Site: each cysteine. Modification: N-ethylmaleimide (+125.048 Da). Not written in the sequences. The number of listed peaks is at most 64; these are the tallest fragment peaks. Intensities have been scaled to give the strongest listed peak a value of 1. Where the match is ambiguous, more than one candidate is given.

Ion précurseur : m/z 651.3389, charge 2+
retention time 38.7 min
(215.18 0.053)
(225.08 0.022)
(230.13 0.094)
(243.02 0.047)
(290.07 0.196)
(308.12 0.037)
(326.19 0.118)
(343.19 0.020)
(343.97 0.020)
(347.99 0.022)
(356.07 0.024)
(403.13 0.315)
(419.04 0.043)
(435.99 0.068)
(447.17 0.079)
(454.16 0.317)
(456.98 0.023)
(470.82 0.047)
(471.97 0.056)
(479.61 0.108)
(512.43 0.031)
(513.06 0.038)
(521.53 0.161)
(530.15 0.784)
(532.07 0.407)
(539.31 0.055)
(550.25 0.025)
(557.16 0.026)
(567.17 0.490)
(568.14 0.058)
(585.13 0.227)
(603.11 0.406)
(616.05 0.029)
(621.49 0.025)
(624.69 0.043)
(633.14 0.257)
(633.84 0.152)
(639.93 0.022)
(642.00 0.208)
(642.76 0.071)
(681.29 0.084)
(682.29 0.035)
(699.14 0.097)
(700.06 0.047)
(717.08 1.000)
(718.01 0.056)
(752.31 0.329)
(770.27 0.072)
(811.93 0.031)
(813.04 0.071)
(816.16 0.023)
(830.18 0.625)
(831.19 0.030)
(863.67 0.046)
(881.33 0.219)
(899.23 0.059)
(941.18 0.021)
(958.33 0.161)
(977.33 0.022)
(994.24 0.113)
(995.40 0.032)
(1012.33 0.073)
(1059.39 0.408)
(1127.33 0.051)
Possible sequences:
1. EITQLNAEIDR, probability 0.99
PTMs: none | Theoretical neutral mass: 1300.6623 Da | Explained intensity: 78% | Bonds covered: 9 of 10 | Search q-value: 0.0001 | Precursor neutral mass: 1300.663 Da | Residues whose order the peaks leave open: E1-I2
Explained peaks: 225.08 is b2-H2O, 243.02 is b2, 290.07 is y2, 343.97 is b3, 403.13 is y3, 454.16 is b4-H2O, 471.97 is b4, 479.61 is y8 2+, 530.15 is y9 2+, 532.07 is y4, 557.16 is a5, 567.17 is b5-H2O, 585.13 is b5, 603.11 is y5, 642.00 is prec-H2O 2+, 681.29 is b6-H2O, 699.14 is b6 or y6-H2O, 717.08 is y6, 718.01 is y6 isotope, 752.31 is b7-H2O, 770.27 is b7, 830.18 is y7, 831.19 is y7 isotope, 881.33 is b8-H2O, 899.23 is b8, 958.33 is y8, 994.24 is b9-H2O, 1012.33 is b9, 1059.39 is y9, 1127.33 is b10

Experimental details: Digest: trypsin. Data were collected with CID fragmentation on Orbitrap Fusion Lumos. Expect fragment mass errors of up to 0.5 m/z.